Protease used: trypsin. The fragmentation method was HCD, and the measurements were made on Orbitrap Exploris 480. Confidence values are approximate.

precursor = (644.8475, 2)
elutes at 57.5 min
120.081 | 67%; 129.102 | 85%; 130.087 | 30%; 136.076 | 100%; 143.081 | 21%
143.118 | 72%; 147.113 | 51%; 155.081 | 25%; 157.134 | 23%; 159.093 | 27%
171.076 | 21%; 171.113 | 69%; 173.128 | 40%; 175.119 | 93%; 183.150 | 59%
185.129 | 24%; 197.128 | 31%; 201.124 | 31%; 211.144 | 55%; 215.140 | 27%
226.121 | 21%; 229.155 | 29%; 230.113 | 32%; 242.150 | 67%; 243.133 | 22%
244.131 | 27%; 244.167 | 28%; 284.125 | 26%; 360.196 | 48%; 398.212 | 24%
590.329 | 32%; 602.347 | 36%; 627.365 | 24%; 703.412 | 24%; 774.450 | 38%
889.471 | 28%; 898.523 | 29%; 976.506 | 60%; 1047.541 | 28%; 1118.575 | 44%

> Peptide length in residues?
Its length is 14 residues.

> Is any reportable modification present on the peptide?
None to report.

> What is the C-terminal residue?
R (arginine).

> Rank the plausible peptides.
* AVAASDALSSIAGR | 0.99

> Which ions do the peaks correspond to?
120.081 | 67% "?"; 129.102 | 85% "?"; 130.087 | 30% "?"; 136.076 | 100% "?"; 143.081 | 21% "?"
143.118 | 72% "a2+"; 147.113 | 51% "?"; 155.081 | 25% "?"; 157.134 | 23% "?"; 159.093 | 27% "?"
171.076 | 21% "?"; 171.113 | 69% "b2+"; 173.128 | 40% "?"; 175.119 | 93% "y1+"; 183.150 | 59% "?"
185.129 | 24% "?"; 197.128 | 31% "?"; 201.124 | 31% "?"; 211.144 | 55% "?"; 215.140 | 27% "?"
226.121 | 21% "?"; 229.155 | 29% "?"; 230.113 | 32% "int. AAS"; 242.150 | 67% "b3+"; 243.133 | 22% "?"
244.131 | 27% "?"; 244.167 | 28% "?"; 284.125 | 26% "?"; 360.196 | 48% "?"; 398.212 | 24% "?"
590.329 | 32% "y6+"; 602.347 | 36% "?"; 627.365 | 24% "?"; 703.412 | 24% "y7+"; 774.450 | 38% "y8+"
889.471 | 28% "y9+"; 898.523 | 29% "?"; 976.506 | 60% "y10+"; 1047.541 | 28% "y11+"; 1118.575 | 44% "y12+"